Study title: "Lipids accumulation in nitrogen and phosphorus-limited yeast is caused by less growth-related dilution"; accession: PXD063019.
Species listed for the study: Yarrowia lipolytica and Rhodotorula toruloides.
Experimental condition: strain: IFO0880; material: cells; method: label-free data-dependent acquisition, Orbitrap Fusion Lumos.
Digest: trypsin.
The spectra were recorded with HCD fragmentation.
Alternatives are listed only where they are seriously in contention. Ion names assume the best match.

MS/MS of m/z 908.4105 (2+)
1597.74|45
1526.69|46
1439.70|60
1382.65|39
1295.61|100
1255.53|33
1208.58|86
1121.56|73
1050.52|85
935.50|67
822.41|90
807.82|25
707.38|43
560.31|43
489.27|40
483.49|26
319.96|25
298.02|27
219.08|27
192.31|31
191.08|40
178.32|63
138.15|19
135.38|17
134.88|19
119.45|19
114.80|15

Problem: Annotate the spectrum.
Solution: 489.27 -> y4 | 560.31 -> y5 | 707.38 -> y6 | 822.41 -> y7 | 935.50 -> y8 | 1050.52 -> y9 | 1121.56 -> y10 | 1208.58 -> y11 | 1295.61 -> y12 | 1382.65 -> y13 | 1439.70 -> y14 | 1526.69 -> y15 | 1597.74 -> y16 | 219.08 -> b2 | 191.08 -> a2

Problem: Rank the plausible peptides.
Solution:
#1 SMASGSSSADLDFASVQR [99%]

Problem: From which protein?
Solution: Phosphoribosylformylglycinamidine synthase (RHTO0S_05e01354g, A0A061ARW5, Rhodotorula toruloides), residues 493 to 510; it is shared, with other genes numbering 2.